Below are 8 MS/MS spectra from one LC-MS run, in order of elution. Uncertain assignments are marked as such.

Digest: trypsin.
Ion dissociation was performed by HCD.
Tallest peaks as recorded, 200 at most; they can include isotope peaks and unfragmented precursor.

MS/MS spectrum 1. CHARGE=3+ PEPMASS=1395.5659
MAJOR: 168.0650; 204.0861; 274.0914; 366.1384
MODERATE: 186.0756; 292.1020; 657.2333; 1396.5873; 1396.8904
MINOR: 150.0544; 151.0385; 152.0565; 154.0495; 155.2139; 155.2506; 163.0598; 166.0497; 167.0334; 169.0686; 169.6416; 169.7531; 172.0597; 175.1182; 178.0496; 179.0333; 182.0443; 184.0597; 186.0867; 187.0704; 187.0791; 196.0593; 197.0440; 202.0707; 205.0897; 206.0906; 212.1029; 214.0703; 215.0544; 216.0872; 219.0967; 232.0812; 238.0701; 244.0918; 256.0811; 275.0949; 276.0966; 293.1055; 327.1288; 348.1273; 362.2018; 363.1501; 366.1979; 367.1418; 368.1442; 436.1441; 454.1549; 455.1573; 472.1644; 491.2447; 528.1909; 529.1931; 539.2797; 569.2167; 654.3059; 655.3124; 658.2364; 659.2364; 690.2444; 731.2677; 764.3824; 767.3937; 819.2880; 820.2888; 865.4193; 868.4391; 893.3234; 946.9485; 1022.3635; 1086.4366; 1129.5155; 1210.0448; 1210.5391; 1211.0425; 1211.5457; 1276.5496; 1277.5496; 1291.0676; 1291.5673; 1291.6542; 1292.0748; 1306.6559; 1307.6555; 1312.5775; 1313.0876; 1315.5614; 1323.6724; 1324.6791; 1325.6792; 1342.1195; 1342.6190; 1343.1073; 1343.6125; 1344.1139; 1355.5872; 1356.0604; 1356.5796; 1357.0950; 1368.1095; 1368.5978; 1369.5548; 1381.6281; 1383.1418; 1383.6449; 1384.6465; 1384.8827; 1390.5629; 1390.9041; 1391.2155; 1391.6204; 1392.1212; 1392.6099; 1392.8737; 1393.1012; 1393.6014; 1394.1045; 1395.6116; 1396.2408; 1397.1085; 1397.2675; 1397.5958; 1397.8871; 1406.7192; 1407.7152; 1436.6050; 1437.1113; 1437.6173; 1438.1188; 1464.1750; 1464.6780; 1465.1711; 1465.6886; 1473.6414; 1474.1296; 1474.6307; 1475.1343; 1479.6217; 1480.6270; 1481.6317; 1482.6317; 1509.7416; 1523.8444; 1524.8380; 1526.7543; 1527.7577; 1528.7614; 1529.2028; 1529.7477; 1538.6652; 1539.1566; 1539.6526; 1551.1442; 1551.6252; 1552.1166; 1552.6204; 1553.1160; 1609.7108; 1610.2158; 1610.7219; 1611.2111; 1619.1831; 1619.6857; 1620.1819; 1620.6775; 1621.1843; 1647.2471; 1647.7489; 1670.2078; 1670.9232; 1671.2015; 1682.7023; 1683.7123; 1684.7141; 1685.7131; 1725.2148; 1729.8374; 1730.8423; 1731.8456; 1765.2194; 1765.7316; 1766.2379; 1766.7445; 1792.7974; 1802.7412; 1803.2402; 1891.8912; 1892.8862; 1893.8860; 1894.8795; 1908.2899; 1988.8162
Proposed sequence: unassigned

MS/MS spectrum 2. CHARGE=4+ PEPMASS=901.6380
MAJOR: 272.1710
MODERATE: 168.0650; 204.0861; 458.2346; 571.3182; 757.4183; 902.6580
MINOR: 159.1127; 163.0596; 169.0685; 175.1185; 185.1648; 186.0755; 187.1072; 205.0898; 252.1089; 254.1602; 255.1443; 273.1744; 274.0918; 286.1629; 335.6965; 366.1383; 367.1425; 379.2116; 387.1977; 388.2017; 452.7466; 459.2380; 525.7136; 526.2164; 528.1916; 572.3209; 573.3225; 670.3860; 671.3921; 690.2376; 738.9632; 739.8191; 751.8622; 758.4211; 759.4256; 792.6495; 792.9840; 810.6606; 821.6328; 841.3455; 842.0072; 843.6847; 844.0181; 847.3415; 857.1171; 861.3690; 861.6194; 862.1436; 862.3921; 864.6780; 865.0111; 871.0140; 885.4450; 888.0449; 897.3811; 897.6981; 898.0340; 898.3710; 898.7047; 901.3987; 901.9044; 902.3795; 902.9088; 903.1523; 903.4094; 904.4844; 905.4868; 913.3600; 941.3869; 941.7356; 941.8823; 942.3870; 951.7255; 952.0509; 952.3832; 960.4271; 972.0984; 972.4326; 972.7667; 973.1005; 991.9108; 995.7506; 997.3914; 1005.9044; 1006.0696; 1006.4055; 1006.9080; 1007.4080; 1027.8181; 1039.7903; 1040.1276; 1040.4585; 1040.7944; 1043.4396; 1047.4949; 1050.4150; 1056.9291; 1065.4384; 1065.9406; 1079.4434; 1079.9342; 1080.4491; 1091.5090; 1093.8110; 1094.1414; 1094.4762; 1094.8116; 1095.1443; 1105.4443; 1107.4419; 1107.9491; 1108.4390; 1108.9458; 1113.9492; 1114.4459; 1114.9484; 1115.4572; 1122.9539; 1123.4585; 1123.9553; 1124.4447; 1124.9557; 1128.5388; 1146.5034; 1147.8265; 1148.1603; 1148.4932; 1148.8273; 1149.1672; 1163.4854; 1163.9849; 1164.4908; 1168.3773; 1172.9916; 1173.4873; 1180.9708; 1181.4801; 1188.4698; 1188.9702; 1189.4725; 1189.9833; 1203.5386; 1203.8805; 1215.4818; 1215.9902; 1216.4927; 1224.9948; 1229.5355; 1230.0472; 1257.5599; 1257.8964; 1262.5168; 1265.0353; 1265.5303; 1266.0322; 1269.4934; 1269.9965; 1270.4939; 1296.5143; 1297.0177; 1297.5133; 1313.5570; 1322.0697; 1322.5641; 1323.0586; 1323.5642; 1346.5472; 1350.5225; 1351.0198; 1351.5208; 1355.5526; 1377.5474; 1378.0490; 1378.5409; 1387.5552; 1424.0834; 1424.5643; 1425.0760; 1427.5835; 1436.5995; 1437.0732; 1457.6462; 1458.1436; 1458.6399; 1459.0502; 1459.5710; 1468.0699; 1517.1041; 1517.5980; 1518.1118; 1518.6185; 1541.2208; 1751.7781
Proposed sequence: HNN[+892.3172]DTQHIWESDSNEFSVIADPR, 90%
Molecular formula: C149H223N37O67
Intensity explained: 56%
Bonds covered: 10 of 22
Assigned peaks: int(SV-28) at 159.1127, HexNAc-2H2O at 168.0650, HexNAc-2H2O M+1 at 169.0685, y1 at 175.1185, HexNAc-H2O at 186.0755, int(SV) at 187.1072, HexNAc at 204.0861, HexNAc M+1 at 205.0898, b2 at 252.1089, y2-18 at 254.1602, y2-17 at 255.1443, y2 at 272.1710, y2 M+1 at 273.1744, y5(2+) at 286.1629, y6(2+) at 335.6965, HexHexNAc at 366.1383, HexHexNAc M+1 at 367.1425, y7(2+) at 379.2116, y3 at 387.1977, y3 M+1 at 388.2017, y8(2+) at 452.7466, y4 at 458.2346, y4 M+1 at 459.2380, Hex2HexNAc at 528.1916, y5 at 571.3182, y5 M+1 at 572.3209, y5 M+2 at 573.3225, y6 at 670.3860, y6 M+1 at 671.3921, y7 at 757.4183, y7 M+1 at 758.4211, y7 M+2 at 759.4256, y8 at 904.4844, y8 M+1 at 905.4868, b8 at 960.4271, Y1(3+) at 972.0984, Y1(3+) M+1 at 972.4326, Y1(3+) M+2 at 972.7667, Y1(3+) M+3 at 973.1005, Y2(3+) at 1039.7903, Y2(3+) M+1 at 1040.1276, Y2(3+) M+2 at 1040.4585, Y2(3+) M+3 at 1040.7944, Y3(3+) at 1093.8110, Y3(3+) M+1 at 1094.1414, Y3(3+) M+2 at 1094.4762, Y3(3+) M+3 at 1094.8116, Y4(3+) at 1147.8265, Y4(3+) M+1 at 1148.1603, Y4(3+) M+2 at 1148.4932, Y4(3+) M+3 at 1148.8273, Y1(2+) at 1457.6462, Y1(2+) M+1 at 1458.1436, Y1(2+) M+2 at 1458.6399, y15 at 1751.7781

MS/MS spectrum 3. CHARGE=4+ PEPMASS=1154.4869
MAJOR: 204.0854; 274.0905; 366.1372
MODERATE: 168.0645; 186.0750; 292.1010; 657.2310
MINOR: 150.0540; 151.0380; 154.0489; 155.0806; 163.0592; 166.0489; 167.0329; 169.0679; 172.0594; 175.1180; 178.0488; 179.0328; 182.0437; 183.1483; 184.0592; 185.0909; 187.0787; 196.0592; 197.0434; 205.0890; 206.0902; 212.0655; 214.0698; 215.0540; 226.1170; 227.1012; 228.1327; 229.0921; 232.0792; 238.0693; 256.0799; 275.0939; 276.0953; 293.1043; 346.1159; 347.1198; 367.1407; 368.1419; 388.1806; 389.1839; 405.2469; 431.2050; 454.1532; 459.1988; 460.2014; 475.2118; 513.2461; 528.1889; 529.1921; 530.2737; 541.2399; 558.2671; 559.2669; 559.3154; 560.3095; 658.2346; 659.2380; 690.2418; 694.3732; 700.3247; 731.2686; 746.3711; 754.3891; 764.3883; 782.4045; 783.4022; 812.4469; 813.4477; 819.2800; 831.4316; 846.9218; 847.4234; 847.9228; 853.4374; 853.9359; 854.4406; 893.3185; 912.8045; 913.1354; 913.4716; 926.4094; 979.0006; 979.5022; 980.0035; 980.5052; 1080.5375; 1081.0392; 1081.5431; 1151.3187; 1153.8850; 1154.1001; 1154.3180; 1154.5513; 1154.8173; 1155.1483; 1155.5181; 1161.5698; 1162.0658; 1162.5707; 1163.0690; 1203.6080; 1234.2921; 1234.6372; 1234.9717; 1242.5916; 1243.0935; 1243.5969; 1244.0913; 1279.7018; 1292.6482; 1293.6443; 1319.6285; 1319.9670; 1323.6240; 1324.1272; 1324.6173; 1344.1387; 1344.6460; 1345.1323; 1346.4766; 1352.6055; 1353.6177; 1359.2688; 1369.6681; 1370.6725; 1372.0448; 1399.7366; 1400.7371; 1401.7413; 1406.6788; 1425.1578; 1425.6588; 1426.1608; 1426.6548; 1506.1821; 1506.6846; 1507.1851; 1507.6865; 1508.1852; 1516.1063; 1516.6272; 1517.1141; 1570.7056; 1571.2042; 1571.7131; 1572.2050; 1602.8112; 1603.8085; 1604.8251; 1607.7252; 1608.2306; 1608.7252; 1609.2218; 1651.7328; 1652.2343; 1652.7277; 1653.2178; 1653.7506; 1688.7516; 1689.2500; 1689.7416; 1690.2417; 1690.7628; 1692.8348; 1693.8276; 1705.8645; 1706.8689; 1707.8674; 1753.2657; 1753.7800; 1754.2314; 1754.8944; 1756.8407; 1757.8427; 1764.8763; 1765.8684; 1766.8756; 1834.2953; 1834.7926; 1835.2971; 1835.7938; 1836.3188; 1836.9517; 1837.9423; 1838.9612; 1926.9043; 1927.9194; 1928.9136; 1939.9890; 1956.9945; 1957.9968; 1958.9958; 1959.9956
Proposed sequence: none found

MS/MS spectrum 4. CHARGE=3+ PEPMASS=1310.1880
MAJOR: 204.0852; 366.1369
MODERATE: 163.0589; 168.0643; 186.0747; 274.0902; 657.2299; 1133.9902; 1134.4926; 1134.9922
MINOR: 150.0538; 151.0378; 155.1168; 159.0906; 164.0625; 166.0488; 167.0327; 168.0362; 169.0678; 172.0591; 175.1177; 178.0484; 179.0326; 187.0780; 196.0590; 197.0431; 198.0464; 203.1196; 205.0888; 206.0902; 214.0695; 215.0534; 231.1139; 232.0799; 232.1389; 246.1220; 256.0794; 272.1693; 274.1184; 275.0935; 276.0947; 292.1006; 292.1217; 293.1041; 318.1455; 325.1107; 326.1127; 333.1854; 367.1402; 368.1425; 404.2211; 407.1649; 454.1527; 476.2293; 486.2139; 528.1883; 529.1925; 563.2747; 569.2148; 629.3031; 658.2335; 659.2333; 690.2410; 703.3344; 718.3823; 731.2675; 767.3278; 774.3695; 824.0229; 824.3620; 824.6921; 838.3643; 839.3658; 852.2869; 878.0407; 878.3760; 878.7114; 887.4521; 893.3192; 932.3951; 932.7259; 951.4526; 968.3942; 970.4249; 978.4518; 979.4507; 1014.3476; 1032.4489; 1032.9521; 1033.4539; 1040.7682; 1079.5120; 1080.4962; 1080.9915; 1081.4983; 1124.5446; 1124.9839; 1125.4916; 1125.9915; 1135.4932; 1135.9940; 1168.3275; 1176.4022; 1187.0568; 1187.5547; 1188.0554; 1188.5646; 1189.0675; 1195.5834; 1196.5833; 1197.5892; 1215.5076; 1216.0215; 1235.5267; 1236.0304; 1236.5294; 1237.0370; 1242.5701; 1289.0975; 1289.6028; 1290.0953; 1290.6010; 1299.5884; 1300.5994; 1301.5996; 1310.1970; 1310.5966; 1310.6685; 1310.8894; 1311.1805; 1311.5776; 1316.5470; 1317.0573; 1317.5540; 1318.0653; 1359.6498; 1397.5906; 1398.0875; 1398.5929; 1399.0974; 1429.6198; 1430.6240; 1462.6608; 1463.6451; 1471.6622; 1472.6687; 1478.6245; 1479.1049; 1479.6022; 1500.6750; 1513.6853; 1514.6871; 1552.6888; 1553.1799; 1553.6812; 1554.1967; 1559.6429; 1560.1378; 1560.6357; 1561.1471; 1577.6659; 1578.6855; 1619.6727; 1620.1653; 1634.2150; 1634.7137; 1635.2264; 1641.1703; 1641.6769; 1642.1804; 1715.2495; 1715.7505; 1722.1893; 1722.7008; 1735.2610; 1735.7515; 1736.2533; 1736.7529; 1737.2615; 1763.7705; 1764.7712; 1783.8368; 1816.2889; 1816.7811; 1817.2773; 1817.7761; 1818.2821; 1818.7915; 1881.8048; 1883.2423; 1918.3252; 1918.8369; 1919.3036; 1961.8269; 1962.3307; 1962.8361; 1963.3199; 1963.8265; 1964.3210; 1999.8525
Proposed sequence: VMSWWDYGYQIAGM[+15.9949]ANR plus an N-glycan near 1865 Da; its composition is open, 90%
Assigned peaks: immonium W at 159.0906, HexNAc-2H2O at 168.0643, HexNAc-2H2O M+1 at 169.0678, y1 at 175.1177, HexNAc-H2O at 186.0747, HexNAc-H2O M+1 at 187.0780, a2 at 203.1196, HexNAc at 204.0852, HexNAc M+1 at 205.0888, HexNAc M+2 at 206.0902, b2 at 231.1139, y5-17(2+) at 274.1184, b3 at 318.1455, HexHexNAc at 366.1369, HexHexNAc M+1 at 367.1402, HexHexNAc M+2 at 368.1425, Hex2HexNAc at 528.1883, Hex2HexNAc M+1 at 529.1925, Y2(3+) at 824.0229, Y2(3+) M+1 at 824.3620, Y2(3+) M+2 at 824.6921, Y0(2+) at 1032.4489, Y0(2+) M+1 at 1032.9521, Y0(2+) M+2 at 1033.4539, y10-17 at 1079.5120, Y1(2+) at 1133.9902, Y1(2+) M+1 at 1134.4926, Y1(2+) M+2 at 1134.9922, Y1(2+) M+3 at 1135.4932, y11-64 at 1195.5834, y11-64 M+1 at 1196.5833, y11-64 M+2 at 1197.5892, Y2(2+) at 1235.5267, Y2(2+) M+1 at 1236.0304, Y2(2+) M+2 at 1236.5294, Y2(2+) M+3 at 1237.0370, b10 at 1316.5470, b10 M+1 at 1317.5540, y15-17 at 1816.7811, y15-17 M+1 at 1817.7761, y15-17 M+2 at 1818.7915

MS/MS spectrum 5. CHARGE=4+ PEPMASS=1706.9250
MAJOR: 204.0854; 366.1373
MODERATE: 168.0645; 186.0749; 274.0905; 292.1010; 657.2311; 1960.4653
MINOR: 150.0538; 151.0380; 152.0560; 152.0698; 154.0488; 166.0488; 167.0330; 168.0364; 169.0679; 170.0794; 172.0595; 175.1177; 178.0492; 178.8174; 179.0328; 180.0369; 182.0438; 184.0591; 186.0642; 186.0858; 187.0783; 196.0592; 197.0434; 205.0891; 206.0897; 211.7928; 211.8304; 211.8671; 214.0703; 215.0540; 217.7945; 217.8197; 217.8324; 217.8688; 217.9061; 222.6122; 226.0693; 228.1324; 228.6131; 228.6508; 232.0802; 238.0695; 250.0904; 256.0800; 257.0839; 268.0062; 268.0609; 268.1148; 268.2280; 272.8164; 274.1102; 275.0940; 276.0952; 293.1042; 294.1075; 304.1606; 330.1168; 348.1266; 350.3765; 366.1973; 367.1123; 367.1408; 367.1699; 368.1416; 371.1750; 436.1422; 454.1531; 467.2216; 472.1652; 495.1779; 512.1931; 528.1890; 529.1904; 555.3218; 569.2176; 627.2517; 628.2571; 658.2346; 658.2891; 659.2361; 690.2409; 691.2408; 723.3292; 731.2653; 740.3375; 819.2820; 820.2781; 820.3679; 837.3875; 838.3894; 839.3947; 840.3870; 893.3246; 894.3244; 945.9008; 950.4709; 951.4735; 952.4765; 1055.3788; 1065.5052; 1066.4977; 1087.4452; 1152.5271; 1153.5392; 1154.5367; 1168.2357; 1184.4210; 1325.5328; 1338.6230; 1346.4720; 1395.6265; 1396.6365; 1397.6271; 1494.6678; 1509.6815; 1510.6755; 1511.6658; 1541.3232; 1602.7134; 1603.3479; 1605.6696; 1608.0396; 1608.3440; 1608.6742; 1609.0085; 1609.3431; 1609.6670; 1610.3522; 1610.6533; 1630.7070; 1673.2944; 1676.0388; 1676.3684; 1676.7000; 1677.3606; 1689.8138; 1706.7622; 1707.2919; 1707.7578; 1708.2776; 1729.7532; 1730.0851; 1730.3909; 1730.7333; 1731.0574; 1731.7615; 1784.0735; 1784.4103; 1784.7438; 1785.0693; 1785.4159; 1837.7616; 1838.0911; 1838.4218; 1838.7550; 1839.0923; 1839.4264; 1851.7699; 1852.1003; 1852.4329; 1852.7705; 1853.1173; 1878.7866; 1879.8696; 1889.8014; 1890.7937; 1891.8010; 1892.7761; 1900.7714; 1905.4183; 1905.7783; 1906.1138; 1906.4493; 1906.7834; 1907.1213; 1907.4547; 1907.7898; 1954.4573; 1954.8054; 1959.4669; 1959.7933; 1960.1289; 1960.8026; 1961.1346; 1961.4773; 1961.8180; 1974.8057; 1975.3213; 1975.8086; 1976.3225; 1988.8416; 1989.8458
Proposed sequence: unknown

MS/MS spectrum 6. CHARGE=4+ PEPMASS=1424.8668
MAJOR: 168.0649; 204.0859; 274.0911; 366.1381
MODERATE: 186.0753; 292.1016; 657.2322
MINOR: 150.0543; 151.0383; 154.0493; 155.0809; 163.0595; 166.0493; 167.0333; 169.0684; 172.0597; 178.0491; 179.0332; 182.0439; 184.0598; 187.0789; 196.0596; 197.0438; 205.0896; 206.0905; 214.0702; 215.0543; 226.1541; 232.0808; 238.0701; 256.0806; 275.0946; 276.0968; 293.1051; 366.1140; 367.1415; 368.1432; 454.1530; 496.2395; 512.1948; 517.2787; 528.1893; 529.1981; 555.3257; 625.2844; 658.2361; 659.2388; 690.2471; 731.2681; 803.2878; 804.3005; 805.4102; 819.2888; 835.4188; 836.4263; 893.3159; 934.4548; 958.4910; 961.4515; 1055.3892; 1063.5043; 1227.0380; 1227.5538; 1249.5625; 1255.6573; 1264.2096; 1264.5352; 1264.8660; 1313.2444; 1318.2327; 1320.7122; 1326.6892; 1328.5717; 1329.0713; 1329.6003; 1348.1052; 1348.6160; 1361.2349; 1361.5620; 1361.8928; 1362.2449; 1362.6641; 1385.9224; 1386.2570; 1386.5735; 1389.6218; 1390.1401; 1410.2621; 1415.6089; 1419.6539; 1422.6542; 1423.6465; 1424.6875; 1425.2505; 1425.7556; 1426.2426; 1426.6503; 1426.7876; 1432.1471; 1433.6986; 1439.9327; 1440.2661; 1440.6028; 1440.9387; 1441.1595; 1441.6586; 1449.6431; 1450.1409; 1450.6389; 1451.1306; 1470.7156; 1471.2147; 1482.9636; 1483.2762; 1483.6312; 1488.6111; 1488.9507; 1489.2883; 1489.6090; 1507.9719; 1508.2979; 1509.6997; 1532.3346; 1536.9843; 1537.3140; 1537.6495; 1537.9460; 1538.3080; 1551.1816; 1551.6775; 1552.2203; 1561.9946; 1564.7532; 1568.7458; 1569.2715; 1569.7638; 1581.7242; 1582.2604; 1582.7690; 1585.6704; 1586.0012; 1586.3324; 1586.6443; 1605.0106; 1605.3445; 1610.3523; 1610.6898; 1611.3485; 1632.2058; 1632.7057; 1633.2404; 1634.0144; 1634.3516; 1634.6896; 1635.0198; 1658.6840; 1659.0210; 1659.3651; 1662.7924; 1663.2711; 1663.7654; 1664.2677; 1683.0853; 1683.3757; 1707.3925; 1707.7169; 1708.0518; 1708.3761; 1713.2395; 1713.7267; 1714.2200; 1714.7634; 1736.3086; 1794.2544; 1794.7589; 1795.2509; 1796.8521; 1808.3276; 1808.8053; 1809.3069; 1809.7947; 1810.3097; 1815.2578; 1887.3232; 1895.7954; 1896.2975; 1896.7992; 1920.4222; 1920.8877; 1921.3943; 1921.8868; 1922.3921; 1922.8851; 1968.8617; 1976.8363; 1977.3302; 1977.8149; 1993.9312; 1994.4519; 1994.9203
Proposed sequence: no confident match

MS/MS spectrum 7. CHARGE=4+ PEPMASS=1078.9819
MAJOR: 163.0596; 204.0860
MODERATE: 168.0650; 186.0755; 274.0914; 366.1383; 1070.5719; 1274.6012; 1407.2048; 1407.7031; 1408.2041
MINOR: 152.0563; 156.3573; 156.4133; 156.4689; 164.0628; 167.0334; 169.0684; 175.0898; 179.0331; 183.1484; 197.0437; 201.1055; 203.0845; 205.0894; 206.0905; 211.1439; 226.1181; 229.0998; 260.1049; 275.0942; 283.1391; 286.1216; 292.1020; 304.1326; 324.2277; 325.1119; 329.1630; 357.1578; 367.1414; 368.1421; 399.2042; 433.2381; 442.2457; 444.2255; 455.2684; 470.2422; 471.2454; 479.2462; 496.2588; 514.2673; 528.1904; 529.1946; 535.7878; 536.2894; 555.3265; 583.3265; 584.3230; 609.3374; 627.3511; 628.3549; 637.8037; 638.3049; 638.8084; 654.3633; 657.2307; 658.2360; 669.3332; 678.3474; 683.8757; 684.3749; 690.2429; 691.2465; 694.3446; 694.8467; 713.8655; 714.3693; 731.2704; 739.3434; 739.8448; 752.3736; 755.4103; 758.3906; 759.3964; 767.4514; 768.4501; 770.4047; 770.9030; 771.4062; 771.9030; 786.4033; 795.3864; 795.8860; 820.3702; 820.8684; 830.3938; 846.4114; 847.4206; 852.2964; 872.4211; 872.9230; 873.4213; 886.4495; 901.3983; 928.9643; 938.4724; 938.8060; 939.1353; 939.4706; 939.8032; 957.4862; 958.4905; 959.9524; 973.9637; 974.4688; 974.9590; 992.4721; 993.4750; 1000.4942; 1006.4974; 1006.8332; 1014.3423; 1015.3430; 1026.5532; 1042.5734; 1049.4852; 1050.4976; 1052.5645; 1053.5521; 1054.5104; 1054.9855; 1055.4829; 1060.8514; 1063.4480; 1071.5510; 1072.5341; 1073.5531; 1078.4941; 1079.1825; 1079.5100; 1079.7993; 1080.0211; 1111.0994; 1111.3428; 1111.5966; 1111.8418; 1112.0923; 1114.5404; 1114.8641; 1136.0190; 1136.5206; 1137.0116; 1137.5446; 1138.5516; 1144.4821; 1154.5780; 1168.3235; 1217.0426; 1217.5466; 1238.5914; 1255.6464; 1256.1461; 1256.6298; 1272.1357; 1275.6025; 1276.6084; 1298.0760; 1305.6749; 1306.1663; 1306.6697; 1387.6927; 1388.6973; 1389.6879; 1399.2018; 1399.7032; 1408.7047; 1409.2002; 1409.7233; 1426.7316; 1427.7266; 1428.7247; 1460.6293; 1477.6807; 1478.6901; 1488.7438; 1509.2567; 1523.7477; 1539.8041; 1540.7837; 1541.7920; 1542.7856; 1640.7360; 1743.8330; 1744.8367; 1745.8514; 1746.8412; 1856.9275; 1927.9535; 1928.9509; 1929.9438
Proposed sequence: MATPLLMQALPMGALPQGPMQNATK with an N-glycan of about 1703 Da, composition not settled, 90%
Assigned peaks: HexNAc-2H2O at 168.0650, HexNAc-2H2O M+1 at 169.0684, a2 at 175.0898, int(PL-28) at 183.1484, HexNAc-H2O at 186.0755, int(PM-28) at 201.1055, b2 at 203.0845, HexNAc at 204.0860, HexNAc M+1 at 205.0894, HexNAc M+2 at 206.0905, int(PL) at 211.1439, int(PQ) at 226.1181, int(PM) at 229.0998, int(MQ) at 260.1049, int(PQG) at 283.1391, b3-18 at 286.1216, b3 at 304.1326, int(PLL) at 324.2277, int(PMQ) at 357.1578, HexHexNAc at 366.1383, HexHexNAc M+1 at 367.1414, HexHexNAc M+2 at 368.1421, int(LPMG) at 399.2042, int(LMQA) at 444.2255, int(PLLM) at 455.2684, int(PMGAL) at 470.2422, int(PMGAL) M+1 at 471.2454, b5-18 at 496.2588, b5 at 514.2673, Hex2HexNAc at 528.1904, Hex2HexNAc M+1 at 529.1946, int(PLLMQ) at 583.3265, b6-18 at 609.3374, b6 at 627.3511, b6 M+1 at 628.3549, int(PLLMQA) at 654.3633, b7 at 758.3906, b7 M+1 at 759.3964, Y3(4+) at 795.3864, y8 at 846.4114, y8 M+1 at 847.4206, b8 at 886.4495, Y1(3+) at 938.4724, Y1(3+) M+1 at 938.8060, Y1(3+) M+2 at 939.1353, Y1(3+) M+3 at 939.4706, b9 at 957.4862, b9 M+1 at 958.4905, a10 at 1042.5734, b10-18 at 1052.5645, b10-17 at 1053.5521, b10 at 1070.5719, Y0(2+) at 1305.6749, Y0(2+) M+1 at 1306.1663, Y0(2+) M+2 at 1306.6697, Y1(2+) at 1407.2048, Y1(2+) M+1 at 1407.7031, Y1(2+) M+2 at 1408.2041, Y1(2+) M+3 at 1408.7047, b14 at 1426.7316, b14 M+1 at 1427.7266, b14 M+2 at 1428.7247, b15 at 1539.8041

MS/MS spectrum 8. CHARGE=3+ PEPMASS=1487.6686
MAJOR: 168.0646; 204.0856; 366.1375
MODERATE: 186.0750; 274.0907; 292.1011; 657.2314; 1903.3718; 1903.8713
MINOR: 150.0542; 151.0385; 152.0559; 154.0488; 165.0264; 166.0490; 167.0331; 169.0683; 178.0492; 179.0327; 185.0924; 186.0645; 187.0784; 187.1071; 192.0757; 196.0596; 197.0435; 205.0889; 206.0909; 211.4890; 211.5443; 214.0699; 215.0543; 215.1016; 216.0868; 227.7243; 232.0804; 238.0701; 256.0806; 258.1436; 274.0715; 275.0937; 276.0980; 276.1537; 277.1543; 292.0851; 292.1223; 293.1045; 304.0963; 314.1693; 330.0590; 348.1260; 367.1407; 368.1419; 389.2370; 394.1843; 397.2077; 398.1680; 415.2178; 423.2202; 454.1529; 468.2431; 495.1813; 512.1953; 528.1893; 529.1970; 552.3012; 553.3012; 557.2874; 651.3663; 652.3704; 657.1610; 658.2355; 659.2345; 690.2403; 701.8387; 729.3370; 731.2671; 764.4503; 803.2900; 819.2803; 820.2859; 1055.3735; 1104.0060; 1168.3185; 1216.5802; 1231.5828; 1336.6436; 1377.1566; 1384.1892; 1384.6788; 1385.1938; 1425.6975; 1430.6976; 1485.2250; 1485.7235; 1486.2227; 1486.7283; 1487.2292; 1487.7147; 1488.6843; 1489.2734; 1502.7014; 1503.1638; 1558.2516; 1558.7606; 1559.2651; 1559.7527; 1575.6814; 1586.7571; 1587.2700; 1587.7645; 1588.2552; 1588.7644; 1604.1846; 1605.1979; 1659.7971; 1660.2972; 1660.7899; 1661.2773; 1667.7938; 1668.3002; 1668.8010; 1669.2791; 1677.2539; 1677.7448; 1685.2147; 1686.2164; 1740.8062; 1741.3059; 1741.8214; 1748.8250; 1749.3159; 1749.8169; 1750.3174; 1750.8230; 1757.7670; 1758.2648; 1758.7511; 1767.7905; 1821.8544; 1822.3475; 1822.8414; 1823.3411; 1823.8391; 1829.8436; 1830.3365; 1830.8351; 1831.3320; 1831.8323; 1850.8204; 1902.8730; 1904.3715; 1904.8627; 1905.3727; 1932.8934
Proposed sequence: DVVTAAGDMLKDN[+1694.6027]ATEEEILVYLEK, 90%
Molecular formula: C185H302N32O91S
Intensity explained: 71%
Bonds covered: 9 of 24
Assigned peaks: HexNAc-2H2O at 168.0646, HexNAc-2H2O M+1 at 169.0683, HexNAc-H2O at 186.0750, HexNAc-H2O M+1 at 187.0784, a2 at 187.1071, HexNAc at 204.0856, HexNAc M+1 at 205.0889, HexNAc M+2 at 206.0909, b2 at 215.1016, y2-18 at 258.1436, NeuAc-H2O at 274.0907, NeuAc-H2O M+1 at 275.0937, NeuAc-H2O M+2 at 276.0980, y2 at 276.1537, int(YL) at 277.1543, NeuAc at 292.1011, NeuAc M+1 at 293.1045, int(GDM) at 304.0963, b3 at 314.1693, HexHexNAc at 366.1375, HexHexNAc M+1 at 367.1407, HexHexNAc M+2 at 368.1419, y3 at 389.2370, b4 at 415.2178, b5-18 at 468.2431, HexHexNAcFuc at 512.1953, Hex2HexNAc at 528.1893, Hex2HexNAc M+1 at 529.1970, y4 at 552.3012, y4 M+1 at 553.3012, b6 at 557.2874, y5 at 651.3663, y5 M+1 at 652.3704, HexHexNAcNeuAc at 657.2314, HexHexNAcNeuAc M+1 at 658.2355, HexHexNAcNeuAc M+2 at 659.2345, y6 at 764.4503, Y1(2+) at 1485.2250, Y1(2+) M+1 at 1485.7235, Y1(2+) M+2 at 1486.2227, Y1(2+) M+3 at 1486.7283, Y1+Fuc(2+) at 1558.2516, Y1+Fuc(2+) M+1 at 1558.7606, Y1+Fuc(2+) M+2 at 1559.2651, Y2(2+) at 1586.7571, Y2(2+) M+1 at 1587.2700, Y2(2+) M+2 at 1587.7645, Y2(2+) M+3 at 1588.2552, Y2+Fuc(2+) at 1659.7971, Y2+Fuc(2+) M+1 at 1660.2972, Y2+Fuc(2+) M+2 at 1660.7899, Y2+Fuc(2+) M+3 at 1661.2773, Y3(2+) at 1667.7938, Y3(2+) M+1 at 1668.3002, Y3(2+) M+2 at 1668.8010, Y4(2+) at 1748.8250, Y4(2+) M+1 at 1749.3159, Y4(2+) M+2 at 1749.8169, Y4(2+) M+3 at 1750.3174, Y5(2+) at 1829.8436, Y5(2+) M+1 at 1830.3365, Y5(2+) M+2 at 1830.8351, Y5(2+) M+3 at 1831.3320